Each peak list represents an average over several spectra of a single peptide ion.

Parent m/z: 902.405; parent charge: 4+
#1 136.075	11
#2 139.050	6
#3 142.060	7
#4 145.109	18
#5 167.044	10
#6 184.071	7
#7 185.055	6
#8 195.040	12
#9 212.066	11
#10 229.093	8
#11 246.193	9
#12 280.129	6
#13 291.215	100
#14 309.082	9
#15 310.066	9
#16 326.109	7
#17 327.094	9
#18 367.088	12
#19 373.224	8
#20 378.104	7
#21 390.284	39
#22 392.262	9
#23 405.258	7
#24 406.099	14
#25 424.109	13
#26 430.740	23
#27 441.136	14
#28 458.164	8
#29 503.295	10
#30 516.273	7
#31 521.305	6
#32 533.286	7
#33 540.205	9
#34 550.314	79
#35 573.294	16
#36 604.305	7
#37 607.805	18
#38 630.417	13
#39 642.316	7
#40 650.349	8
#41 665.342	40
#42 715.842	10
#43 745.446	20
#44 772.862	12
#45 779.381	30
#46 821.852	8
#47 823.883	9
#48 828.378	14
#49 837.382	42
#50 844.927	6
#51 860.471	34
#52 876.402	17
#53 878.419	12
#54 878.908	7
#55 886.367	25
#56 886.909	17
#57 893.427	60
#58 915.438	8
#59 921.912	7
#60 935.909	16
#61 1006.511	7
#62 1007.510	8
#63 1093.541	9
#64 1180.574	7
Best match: [iTRAQ4plex]-NVK[iTRAQ4plex]DDGNNS[Phospho]SENEVGGNNDVSSLNNDC[Carbamidomethyl]VK[iTRAQ4plex]
Posterior probability: 85%
Not ruled out: [iTRAQ4plex]-NVK[iTRAQ4plex]DDGNNSS[Phospho]ENEVGGNNDVSSLNNDC[Carbamidomethyl]VK[iTRAQ4plex] (15%)
The peaks do not settle the modification site.
Modifications: an iTRAQ 4-plex tag on the N-terminus, an iTRAQ 4-plex tag on K3, phosphorylation on S9, carbamidomethylation on C27 and an iTRAQ 4-plex tag on K29
Formula: C131[13C]9H229N43[15N]3O61PS
Bond coverage: 17 of 28
Order not shown by the fragments: N1-K3, G6-N7, S9-N12, G15-V20
Peak annotations for the leading candidate:
y1	291.215
y3	550.314
y6	893.427
b13-H3PO4++	837.382
y4	665.342
y2	390.284
b5	860.471
y5	779.381
b13++	886.367
b5++	430.740
b4	745.446
b9-H3PO4++	607.805
tag ion	145.109
y6-NH3	876.402
b14++	935.909
b8++	573.294
b3	630.417
b12-H3PO4++	772.862
b11-H3PO4++	715.842
y8	1093.541
y7 isotope	1007.510
internal-NN	229.093
b12++	821.852
b4++	373.224
y7	1006.511
b7++	516.273
y3-NH3	533.286
y9	1180.574

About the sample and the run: The sample under study is from Plasmodium falciparum. Fragmentation was done with HCD.